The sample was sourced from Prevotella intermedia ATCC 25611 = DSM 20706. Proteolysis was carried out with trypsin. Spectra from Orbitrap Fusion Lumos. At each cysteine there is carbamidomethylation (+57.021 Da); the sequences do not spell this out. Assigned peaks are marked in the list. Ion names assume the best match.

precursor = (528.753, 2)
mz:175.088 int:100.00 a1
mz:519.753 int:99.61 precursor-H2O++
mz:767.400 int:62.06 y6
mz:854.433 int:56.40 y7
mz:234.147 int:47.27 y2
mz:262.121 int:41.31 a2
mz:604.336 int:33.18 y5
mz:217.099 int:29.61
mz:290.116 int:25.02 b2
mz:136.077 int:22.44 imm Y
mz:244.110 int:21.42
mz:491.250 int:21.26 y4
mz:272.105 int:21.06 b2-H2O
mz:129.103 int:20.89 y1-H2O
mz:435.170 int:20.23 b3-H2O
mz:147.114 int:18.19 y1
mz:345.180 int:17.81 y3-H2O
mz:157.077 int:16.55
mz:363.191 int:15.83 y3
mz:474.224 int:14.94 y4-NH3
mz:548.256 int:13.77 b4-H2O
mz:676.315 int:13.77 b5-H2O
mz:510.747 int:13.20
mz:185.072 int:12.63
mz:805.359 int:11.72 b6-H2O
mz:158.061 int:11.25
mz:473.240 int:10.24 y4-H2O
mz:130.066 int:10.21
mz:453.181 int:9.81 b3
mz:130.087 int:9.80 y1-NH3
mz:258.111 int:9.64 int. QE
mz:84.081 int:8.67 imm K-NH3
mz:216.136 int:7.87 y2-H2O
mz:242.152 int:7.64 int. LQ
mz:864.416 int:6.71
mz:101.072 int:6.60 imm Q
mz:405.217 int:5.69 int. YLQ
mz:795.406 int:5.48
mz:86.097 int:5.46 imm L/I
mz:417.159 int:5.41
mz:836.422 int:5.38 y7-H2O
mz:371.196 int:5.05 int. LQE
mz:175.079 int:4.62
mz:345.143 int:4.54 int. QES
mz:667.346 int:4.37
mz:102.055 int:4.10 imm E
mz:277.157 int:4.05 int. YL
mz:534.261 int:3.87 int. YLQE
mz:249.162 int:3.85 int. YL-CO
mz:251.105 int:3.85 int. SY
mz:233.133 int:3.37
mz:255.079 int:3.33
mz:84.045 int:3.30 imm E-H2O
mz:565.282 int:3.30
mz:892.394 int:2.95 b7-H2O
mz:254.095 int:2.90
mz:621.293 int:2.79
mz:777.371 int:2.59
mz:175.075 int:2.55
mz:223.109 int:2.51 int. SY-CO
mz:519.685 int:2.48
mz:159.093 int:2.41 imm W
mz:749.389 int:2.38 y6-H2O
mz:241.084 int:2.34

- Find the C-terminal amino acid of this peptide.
  Lysine [K].

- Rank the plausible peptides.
  W(+15.99)SYLQESK (fairly high)

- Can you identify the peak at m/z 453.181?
  mz=453.181; ion=b3; description=the first 3 residues (WSY), charge 1+